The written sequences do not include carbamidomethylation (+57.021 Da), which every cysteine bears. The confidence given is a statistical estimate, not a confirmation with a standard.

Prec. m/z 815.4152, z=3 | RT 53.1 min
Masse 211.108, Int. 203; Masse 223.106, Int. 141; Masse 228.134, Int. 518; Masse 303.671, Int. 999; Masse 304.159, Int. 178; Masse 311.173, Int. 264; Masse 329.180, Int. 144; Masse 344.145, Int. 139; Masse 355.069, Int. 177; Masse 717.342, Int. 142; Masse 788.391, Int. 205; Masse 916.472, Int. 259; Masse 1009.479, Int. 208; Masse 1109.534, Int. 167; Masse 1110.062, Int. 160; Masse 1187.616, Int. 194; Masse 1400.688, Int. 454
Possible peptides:
* VQTVESVETAGAEVQKGNAIEER [0.90]
PTMs: none | Molecular formula: C101H170N30O40 | Precursor mass error: +1.9 ppm | Backbone bonds with an ion: 6 of 22 | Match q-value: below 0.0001 | Source protein: Phosphoribosylformylglycinamidine synthase (IGS65_007835, A0AAX1K1G7) | Organism: Streptococcus mutans
Annotated peaks:
211.108,b2-NH3
228.134,b2
304.159,y2
311.173,b3-H2O
329.180,b3
788.391,y7
916.472,y8
1400.688,b14

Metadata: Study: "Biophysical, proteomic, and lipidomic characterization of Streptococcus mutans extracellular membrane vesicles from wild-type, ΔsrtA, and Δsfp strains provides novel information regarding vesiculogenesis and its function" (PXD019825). Origin (species): Streptococcus mutans serotype C. Conditions of this sample: material: cytoplasmic membrane; medium: Terleckyj defined medium; genotype: wild type. The proteins were cleaved with trypsin. These spectra were measured on Q Exactive HF.